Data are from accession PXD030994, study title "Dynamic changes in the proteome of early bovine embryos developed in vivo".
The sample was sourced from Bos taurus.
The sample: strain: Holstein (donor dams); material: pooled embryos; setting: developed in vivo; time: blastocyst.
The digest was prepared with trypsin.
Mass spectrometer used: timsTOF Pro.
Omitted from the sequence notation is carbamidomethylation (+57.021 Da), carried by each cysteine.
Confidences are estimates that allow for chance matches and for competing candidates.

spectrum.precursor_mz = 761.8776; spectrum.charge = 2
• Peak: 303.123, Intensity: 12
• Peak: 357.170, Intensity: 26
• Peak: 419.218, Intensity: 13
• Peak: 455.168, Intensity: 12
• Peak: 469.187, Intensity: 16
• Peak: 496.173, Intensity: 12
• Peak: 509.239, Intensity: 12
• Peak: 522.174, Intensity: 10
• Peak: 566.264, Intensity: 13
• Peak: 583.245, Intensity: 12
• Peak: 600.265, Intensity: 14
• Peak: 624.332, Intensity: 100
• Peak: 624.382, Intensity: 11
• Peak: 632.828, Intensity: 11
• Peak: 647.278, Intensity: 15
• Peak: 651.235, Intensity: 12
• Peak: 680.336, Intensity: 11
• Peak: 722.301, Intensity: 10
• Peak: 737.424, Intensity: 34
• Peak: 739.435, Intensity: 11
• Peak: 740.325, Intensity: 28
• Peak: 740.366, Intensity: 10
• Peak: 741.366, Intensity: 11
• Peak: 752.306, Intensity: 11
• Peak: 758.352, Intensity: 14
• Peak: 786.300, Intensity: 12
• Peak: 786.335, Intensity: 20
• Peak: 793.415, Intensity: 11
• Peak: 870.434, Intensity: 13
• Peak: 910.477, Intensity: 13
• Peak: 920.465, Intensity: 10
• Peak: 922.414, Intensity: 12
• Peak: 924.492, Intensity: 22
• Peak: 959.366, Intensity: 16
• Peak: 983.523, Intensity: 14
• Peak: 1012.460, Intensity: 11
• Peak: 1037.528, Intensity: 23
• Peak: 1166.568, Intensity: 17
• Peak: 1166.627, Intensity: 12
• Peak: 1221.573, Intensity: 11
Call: ENLENWLSYLNK (90%)
Modified residues: none | Mass error: -3.7 ppm | Intensity explained: 40% | Bond coverage: 5 of 11 | Protein match: Guanine nucleotide-binding protein-like 3 (GNL3, E1BMI6) | Measured neutral mass: 1521.741 Da | Order not fixed by the main ion series: E1-L3, S8-K12
Peaks accounted for: 624.332 [y5] | 737.424 [y6] | 357.170 [b3] | 1037.528 [y8] | 786.335 [b6] | 1166.568 [y9] | 469.187 [b4-NH3] | 600.265 [b5] | 583.245 [b5-NH3]